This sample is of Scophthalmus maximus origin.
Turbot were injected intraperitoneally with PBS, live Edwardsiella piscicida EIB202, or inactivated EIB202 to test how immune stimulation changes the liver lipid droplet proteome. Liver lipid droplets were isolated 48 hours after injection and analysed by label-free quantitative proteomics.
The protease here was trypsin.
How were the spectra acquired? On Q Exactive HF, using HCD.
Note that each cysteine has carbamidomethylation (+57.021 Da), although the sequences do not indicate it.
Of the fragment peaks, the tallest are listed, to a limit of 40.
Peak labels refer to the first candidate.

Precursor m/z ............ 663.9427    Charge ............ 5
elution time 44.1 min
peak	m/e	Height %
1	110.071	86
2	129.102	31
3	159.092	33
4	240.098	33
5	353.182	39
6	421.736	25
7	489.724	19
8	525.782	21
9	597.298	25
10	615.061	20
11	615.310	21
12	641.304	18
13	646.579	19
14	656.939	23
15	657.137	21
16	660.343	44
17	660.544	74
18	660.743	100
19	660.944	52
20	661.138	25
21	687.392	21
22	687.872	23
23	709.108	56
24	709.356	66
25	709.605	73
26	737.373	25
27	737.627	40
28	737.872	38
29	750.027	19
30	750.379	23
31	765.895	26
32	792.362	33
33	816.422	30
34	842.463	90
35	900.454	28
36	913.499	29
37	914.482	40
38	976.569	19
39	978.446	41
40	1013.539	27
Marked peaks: 842.463 [y8+]; 421.736 [y8++]; 913.499 [y9+]; 525.782 [y10++]; 687.392 [y13++]; 129.102 [y1-H2O+]; 240.098 [b2-NH3+]; 353.182 [b3-NH3+]; 660.343 [precursor-H2O^5]; 660.544 [precursor-NH3^5]; 110.071 [immonium H]; 660.743 [precursor-NH3^5 iso1]; 660.944 [precursor-NH3^5 iso2]
Peptide candidates: {"QQLISYHTEGQGEDKEVPLLHAPVEVDGVK": "60%", "other": "40%"}